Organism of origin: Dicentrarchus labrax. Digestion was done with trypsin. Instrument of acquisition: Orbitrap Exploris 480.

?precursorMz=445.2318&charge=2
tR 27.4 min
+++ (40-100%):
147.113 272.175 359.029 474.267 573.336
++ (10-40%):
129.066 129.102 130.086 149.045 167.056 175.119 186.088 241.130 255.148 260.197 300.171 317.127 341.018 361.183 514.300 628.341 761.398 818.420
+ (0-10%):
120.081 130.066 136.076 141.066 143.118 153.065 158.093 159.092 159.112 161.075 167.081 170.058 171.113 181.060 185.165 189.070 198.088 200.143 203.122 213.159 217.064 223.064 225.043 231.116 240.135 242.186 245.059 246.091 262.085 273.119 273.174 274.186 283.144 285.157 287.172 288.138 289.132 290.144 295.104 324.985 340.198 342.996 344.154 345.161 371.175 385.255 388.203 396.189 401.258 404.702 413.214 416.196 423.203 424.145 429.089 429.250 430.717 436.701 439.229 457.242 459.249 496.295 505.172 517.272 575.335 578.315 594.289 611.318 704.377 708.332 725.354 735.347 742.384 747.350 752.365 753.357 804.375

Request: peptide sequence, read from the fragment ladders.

A precursor at m/z 445.2318 with charge 2+ means a neutral mass of 888.449 Da.

y-ion ladder, read starting at the C-terminus, from H2O plus a proton (19.018):
y1 175.119: +156.101 = R
y2 290.144: +115.025 = D
y3 361.183: +71.039 = A
y4 474.267: +113.084 = L/I
y5 573.336: +99.069 = V
y6 704.377: +131.041 = M
y7 761.398: +57.021 = G
y8 818.420: +57.022 = G
The last y ion falls 71.04 short of MH+, which corresponds to A

Start at 1.007 (a proton) and follow the b series from the N-terminus:
b? 129.066: +128.059 = perhaps Q, or A + G (order unknown)
b? 186.088: +57.022 = G
b? 317.127: +131.039 = M
b? 416.196: +99.069 = V

Sequence matched: AGGMVIADR (theoretical mass 888.449 Da). The mass differences alone cannot distinguish L from I.

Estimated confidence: firm
Peak assignments:
b(2)+: 129.066
a(3)+: 158.093
y(1)+: 175.119
b(3)+: 186.088
internal-GGM: 246.091
y(2)-NH3+: 273.119
y(5)++: 287.172
internal-GMV: 288.138
a(4)+: 289.132
y(2)+: 290.144
b(4)+: 317.127
y(3)-NH3+: 344.154
internal-GGMV: 345.161
y(3)+: 361.183
a(5)+: 388.203
b(5)+: 416.196
y(4)-NH3+: 457.242
y(4)+: 474.267
y(5)+: 573.336
y(6)+: 704.377
y(7)+: 761.398
y(8)+: 818.420